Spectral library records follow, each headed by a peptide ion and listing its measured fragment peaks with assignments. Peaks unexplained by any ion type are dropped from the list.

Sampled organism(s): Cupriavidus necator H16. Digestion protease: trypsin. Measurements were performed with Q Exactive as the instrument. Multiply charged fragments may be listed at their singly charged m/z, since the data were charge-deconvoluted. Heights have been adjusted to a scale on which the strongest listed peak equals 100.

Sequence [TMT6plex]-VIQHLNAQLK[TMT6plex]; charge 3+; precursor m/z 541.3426
101.072 32 imm. Q
110.072 97 imm. H
230.172 100 cleaved tag
329.240 12 b1
376.277 22 y1
442.324 16 b2
489.362 15 y2
570.383 52 b3
679.448 12 a4
688.457 8 y4
707.443 35 b4
802.500 11 y5
934.569 9 b6
Confidence: 99%